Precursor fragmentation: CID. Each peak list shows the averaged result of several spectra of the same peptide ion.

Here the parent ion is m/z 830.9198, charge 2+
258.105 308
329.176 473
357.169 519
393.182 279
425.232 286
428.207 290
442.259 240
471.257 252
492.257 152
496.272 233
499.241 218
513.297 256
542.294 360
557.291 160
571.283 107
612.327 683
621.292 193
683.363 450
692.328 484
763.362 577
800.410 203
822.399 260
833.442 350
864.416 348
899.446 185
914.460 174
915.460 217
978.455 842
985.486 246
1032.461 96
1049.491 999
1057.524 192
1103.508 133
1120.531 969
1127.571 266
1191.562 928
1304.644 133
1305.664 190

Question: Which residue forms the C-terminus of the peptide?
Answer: R = arginine.

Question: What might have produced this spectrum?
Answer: AADVLAAANTAAEVAM[Oxidation]R
Certainty: 99%
Also possible: none found

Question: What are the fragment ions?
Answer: 393.182 y3, 492.257 y4, 621.292 y5, 692.328 y6, 763.362 y7, 864.416 y8, 978.455 y9, 1049.491 y10, 1120.531 y11, 1191.562 y12, 1304.644 y13, 258.105 b3, 357.169 b4, 612.327 b7, 683.363 b8, 557.291 y5-64, 800.410 y8-64, 914.460 y9-64, 985.486 y10-64, 1032.461 y10-17, 1103.508 y11-17, 1127.571 y12-64, 329.176 a4, 822.399 precursor-17^2, 1305.664 y13 isotope